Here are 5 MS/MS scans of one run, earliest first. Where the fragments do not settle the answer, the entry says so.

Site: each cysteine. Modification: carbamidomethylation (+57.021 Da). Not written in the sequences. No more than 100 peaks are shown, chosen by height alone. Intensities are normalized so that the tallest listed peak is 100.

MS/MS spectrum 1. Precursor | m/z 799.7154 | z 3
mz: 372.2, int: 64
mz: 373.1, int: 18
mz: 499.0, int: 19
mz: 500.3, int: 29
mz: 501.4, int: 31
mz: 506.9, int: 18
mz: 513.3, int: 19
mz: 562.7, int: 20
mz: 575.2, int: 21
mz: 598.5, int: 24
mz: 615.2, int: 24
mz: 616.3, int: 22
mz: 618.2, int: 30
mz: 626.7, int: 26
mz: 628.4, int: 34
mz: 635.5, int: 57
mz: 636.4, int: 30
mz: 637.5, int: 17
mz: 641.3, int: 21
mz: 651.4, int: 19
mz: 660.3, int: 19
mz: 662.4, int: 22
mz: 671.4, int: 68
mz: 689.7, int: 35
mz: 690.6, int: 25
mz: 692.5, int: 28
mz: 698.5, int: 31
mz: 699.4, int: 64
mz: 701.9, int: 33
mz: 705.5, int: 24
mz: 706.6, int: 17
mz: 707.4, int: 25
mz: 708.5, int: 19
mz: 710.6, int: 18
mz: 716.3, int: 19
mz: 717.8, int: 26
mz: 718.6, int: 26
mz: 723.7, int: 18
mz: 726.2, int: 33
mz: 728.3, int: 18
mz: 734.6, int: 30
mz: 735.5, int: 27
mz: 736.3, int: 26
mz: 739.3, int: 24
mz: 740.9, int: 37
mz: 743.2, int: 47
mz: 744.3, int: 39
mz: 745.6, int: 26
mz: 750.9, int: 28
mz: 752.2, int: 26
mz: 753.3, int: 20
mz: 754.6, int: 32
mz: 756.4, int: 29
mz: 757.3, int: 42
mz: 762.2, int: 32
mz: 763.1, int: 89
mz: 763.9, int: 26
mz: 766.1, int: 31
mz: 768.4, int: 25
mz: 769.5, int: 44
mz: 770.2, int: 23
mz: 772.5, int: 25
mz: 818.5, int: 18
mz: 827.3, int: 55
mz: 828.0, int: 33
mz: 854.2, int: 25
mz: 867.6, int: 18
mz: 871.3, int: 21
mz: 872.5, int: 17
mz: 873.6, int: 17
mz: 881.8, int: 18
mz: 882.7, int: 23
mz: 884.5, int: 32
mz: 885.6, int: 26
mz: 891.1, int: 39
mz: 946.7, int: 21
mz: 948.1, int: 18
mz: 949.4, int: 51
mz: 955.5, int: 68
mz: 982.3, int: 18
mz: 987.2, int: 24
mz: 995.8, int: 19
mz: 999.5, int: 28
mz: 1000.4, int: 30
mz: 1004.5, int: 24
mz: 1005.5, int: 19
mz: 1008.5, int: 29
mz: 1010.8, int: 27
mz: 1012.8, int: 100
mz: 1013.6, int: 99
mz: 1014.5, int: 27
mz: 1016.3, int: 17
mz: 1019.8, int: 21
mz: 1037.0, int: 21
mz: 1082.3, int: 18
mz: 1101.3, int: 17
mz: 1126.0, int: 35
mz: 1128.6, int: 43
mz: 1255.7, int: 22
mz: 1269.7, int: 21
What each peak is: 500.3 is y4; 628.4 is y5; 635.5 is y10 2+; 699.4 is y11 2+; 716.3 is a6; 756.4 is y6; 757.3 is b12 2+; 766.1 is y18 3+; 827.3 is y13 2+; 884.5 is y7; 949.4 is b15 2+; 955.5 is y15 2+; 1000.4 is b8; 1013.6 is y8; 1014.5 is y8 iso1; 1126.0 is b18 2+; 1128.6 is b9; 1269.7 is y10
Best match: TEQQ(+0.98)QQQQQQQQ(+0.98)QQQPQKK
Confidence: very low, 20%
Other possibilities: TEQ(+0.98)QQQQQQQQQ(+0.98)QQQPQKK (very low, 15%); TEQQ(+0.98)QQQQQQ(+0.98)QQQQQPQKK (very low, 10%); TEQ(+0.98)QQQQQQQ(+0.98)QQQQQPQKK (very low, 10%)
These differ only in where the modification sits.

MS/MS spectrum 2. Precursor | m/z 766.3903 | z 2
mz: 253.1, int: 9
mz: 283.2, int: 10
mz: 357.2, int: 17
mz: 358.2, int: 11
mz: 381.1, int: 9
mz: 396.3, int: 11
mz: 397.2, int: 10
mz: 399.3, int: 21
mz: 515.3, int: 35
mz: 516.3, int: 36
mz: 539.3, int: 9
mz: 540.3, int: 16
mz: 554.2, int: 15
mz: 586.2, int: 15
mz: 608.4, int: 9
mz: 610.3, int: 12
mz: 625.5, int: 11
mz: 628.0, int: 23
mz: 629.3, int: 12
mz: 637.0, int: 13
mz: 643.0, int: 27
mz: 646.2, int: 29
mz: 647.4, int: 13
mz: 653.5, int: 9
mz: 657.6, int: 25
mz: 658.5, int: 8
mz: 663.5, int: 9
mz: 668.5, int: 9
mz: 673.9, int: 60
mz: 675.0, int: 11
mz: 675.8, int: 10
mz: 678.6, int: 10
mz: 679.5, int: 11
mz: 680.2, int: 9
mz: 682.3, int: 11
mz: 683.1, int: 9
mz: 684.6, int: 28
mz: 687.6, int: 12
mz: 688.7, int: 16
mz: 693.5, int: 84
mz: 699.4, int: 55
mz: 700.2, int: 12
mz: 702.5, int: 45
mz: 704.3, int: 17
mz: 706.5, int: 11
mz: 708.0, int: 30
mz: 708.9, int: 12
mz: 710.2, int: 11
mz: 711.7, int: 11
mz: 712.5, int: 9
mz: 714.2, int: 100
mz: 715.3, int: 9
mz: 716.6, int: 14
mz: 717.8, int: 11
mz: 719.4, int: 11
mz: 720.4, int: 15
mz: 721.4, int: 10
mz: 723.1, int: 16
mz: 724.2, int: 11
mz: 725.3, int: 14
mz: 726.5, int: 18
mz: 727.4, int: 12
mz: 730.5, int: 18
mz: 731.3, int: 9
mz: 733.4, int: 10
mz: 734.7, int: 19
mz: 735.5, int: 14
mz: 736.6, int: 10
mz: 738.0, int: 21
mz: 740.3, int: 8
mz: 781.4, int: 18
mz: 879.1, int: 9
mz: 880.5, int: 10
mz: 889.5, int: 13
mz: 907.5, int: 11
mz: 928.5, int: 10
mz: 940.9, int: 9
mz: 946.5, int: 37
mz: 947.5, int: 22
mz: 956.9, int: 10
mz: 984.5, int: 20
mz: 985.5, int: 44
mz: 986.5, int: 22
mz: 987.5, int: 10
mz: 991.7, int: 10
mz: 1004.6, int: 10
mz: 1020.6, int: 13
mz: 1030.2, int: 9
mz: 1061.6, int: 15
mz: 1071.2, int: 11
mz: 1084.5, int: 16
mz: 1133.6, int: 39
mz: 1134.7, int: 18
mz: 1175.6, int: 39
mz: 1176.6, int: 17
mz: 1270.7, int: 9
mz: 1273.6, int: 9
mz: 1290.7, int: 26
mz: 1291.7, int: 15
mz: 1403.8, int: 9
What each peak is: 357.2 is b3; 399.3 is y3; 586.2 is b5; 625.5 is y5; 693.5 is b12 2+ or y12-H2O 2+; 702.5 is y12 2+; 726.5 is y6; 889.5 is y7; 907.5 is b8; 928.5 is y8-H2O; 946.5 is y8; 947.5 is y8 iso1; 1061.6 is y9; 1133.6 is b10; 1134.7 is b10 iso1; 1175.6 is y10; 1176.6 is y10 iso1; 1270.7 is b11; 1273.6 is y11-NH3; 1290.7 is y11; 1291.7 is y11 iso1; 1403.8 is y12
Best match: KLN(+0.98)NDGYTLIHDK
Confidence: fairly high, 95%
Calculated monoisotopic mass: 1530.7678 Da
Error: -1.2 ppm
Source protein: Uncharacterized protein (mhp493, Q600G2)

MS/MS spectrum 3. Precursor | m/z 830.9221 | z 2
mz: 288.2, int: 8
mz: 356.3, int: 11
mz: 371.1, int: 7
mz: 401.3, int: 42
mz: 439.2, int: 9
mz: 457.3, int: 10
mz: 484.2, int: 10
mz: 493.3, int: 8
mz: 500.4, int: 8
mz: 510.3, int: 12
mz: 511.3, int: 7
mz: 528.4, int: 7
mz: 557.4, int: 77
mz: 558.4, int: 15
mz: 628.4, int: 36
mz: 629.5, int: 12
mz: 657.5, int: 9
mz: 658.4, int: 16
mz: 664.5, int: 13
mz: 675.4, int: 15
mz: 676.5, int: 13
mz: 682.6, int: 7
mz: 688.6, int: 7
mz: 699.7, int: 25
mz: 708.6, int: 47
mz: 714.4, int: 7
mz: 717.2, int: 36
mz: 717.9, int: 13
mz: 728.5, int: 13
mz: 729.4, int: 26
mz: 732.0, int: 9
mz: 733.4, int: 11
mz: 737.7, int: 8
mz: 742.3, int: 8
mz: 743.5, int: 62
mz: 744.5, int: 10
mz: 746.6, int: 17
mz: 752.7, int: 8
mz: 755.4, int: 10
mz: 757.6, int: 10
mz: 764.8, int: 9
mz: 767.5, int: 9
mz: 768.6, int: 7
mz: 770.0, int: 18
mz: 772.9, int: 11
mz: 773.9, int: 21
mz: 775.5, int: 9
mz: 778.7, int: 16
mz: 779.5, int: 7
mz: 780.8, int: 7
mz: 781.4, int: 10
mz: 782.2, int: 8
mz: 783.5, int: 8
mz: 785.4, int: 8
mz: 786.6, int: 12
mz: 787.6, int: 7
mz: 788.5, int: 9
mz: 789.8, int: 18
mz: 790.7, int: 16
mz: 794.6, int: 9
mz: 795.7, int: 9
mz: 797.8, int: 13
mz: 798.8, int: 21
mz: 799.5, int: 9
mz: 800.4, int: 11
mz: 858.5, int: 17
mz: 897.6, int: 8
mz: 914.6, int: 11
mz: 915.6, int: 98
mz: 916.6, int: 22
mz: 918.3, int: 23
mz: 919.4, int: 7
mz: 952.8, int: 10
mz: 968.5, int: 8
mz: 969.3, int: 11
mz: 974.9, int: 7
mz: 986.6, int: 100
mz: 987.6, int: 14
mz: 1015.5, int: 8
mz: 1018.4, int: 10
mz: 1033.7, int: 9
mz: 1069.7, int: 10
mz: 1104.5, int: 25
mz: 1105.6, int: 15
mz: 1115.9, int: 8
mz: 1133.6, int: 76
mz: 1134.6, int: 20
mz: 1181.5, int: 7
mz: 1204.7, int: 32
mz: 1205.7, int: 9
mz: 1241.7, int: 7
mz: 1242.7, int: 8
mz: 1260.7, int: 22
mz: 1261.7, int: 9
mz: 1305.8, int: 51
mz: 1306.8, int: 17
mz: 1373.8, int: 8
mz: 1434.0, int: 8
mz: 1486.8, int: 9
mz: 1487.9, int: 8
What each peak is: 288.2 is y2; 356.3 is b3; 401.3 is y3; 439.2 is b4-H2O; 457.3 is b4; 500.4 is y4; 510.3 is b5-H2O; 528.4 is b5; 557.4 is y5; 558.4 is y5 iso1; 628.4 is y6; 629.5 is y6 iso1; 658.4 is b6-NH3; 675.4 is b6; 708.6 is y14-H2O 2+; 717.2 is y14 2+; 729.4 is b7-NH3; 743.5 is y7; 744.5 is y7 iso1; 773.9 is y15 2+; 785.4 is b8-H2O; 858.5 is y8; 915.6 is y9; 916.6 is y9 iso1; 986.6 is y10; 987.6 is y10 iso1; 1015.5 is b10-H2O; 1104.5 is b11; 1105.6 is b11 iso1; 1133.6 is y11; 1134.6 is y11 iso1; 1204.7 is y12; 1205.7 is y12 iso1; 1242.7 is b13-H2O; 1260.7 is b13; 1261.7 is b13 iso1; 1305.8 is y13; 1306.8 is y13 iso1; 1373.8 is b14; 1486.8 is b15; 1487.9 is b15 iso1
Best match: NLQTAM(+15.99)AGDN(+0.98)AGVLLR
Confidence: high, 98%
Calculated monoisotopic mass: 1659.8250 Da
Error: +2.8 ppm
Source protein: Elongation factor Tu (tuf, Q600B6)

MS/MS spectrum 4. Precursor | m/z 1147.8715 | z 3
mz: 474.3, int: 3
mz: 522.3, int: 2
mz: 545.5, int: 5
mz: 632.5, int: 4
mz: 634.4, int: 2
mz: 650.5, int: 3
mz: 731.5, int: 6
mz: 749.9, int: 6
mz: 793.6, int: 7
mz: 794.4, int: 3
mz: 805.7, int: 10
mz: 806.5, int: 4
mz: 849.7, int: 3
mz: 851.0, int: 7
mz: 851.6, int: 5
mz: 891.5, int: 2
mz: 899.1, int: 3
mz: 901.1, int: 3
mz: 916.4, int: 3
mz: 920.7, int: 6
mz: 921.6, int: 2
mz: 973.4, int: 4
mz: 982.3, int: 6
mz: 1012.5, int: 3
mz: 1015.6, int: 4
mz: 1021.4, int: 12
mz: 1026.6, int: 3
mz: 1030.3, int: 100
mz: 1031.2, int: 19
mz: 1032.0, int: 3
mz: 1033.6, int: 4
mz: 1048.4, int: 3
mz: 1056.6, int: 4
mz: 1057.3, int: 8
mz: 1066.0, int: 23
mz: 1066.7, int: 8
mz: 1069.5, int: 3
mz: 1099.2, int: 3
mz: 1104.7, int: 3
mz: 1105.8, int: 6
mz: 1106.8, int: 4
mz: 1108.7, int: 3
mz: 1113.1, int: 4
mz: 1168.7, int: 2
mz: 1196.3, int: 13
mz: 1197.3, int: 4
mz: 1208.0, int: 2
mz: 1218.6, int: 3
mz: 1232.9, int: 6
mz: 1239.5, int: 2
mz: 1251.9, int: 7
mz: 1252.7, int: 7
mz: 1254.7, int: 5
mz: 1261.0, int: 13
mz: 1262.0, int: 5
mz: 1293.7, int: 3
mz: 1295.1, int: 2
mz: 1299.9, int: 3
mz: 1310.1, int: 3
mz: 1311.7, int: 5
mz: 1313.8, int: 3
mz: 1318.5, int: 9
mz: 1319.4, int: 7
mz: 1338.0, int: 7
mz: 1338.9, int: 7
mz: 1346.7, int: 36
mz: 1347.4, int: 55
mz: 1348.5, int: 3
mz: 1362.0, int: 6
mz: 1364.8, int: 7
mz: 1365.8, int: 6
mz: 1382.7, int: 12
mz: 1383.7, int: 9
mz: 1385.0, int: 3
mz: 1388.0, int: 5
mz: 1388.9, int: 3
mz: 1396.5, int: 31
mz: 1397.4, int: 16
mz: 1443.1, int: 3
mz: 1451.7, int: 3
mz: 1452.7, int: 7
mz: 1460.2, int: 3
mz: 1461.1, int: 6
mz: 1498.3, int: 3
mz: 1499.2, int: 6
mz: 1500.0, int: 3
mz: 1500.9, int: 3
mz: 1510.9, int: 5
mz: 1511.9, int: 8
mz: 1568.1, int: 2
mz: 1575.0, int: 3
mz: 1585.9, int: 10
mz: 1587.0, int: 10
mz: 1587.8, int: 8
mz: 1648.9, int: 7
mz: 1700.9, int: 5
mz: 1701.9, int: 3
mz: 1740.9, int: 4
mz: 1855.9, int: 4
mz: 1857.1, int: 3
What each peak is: 522.3 is b5; 545.5 is y5; 650.5 is b6; 805.7 is y7; 920.7 is y8; 1015.6 is y9-H2O; 1021.4 is y18-H2O 2+ or y18-NH3 2+; 1030.3 is y18 2+; 1066.0 is y19 2+; 1104.7 is y10; 1196.3 is y22 2+; 1232.9 is y11; 1261.0 is y23 2+ or b24 2+; 1311.7 is b13; 1318.5 is y24 2+ or b25 2+; 1346.7 is y25 2+; 1382.7 is b14; 1383.7 is b14 iso1; 1396.5 is y26 2+; 1498.3 is b28 2+; 1510.9 is y28 2+; 1585.9 is y14; 1587.0 is y14 iso1; 1648.9 is y30 2+; 1700.9 is y15; 1701.9 is y15 iso1; 1740.9 is b17; 1855.9 is b18
Best match: SGFETQVGDEGGFAPNFN(+0.98)SHEQALDFLVDAIK isolated at M+1
Confidence: fairly high, 85%
Calculated monoisotopic mass: 3439.5844 Da
Source protein: Enolase (eno, Q601S2)

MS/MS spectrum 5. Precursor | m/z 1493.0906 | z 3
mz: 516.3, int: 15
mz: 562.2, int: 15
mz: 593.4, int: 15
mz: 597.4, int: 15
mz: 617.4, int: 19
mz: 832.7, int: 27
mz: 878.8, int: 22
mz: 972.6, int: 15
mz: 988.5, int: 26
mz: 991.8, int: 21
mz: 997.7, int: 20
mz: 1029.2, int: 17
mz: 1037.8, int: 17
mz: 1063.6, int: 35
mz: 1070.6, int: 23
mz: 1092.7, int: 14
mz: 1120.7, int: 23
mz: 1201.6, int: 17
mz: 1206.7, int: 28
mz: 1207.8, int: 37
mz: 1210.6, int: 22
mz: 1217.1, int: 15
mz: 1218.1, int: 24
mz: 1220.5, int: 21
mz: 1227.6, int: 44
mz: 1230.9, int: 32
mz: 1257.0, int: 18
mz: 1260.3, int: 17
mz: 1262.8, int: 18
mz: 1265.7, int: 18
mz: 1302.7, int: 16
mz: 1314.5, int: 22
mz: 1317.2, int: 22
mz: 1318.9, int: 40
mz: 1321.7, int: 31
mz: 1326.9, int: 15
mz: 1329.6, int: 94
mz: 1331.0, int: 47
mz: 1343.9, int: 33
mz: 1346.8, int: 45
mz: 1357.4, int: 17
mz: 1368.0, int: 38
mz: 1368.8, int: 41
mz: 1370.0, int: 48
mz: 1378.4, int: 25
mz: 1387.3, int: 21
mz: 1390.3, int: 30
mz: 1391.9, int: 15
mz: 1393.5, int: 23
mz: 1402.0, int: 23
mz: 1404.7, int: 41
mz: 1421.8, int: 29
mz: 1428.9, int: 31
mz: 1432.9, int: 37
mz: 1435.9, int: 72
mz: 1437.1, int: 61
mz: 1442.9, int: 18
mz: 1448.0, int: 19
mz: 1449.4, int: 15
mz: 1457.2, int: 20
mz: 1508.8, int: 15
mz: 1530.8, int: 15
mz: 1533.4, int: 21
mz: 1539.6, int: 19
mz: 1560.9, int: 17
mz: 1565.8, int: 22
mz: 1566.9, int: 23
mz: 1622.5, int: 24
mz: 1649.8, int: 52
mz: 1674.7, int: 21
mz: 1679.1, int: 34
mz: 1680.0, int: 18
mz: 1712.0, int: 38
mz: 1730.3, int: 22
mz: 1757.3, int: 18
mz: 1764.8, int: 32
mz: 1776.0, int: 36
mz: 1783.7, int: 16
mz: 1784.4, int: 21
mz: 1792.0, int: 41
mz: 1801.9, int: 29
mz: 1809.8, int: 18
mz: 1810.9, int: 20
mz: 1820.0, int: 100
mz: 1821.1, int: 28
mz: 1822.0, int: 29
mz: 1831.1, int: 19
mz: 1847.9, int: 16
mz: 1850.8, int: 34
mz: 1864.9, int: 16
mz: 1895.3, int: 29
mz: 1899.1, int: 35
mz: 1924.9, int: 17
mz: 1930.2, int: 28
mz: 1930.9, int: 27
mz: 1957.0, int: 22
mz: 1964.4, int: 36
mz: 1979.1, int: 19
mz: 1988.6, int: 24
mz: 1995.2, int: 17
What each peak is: 617.4 is y5; 1120.7 is b10; 1206.7 is y21 2+; 1210.6 is b22 2+; 1329.6 is b24 2+; 1346.8 is y12; 1378.4 is b25 2+; 1391.9 is y25 2+; 1393.5 is y37 3+; 1508.8 is b27 2+; 1530.8 is b14-H2O; 1679.1 is y30 2+; 1801.9 is y16-H2O; 1820.0 is y16; 1821.1 is y16 iso1; 1957.0 is y17; 1964.4 is y35 2+
Best match: LGEHNIDVLEGNEQFIN(+0.98)AAKIITHPNFN(+0.98)GNTLDNDIMLIK
Confidence: very low, 30%
Other possibilities: LGEHNIDVLEGN(+0.98)EQFINAAKIITHPNFN(+0.98)GNTLDNDIMLIK (very low, 30%); LGEHNIDVLEGNEQ(+0.98)FINAAKIITHPNFN(+0.98)GNTLDNDIMLIK (very low, 5%)
These differ only in where the modification sits.

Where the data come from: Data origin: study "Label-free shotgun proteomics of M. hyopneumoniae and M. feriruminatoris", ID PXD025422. Species listed for the study: Mesomycoplasma hyopneumoniae 232 and Mycoplasma feriruminatoris. Conditions of this sample: strain: 232; material: cells; medium: Hayflick medium without glucose with 0.5% sodium pyruvate; time: 48 h growth. Cleaved with trypsin. The instrument was LTQ Orbitrap Velos, and the fragmentation method was CID. Low-resolution MS/MS; allow 0.5 m/z on fragment masses.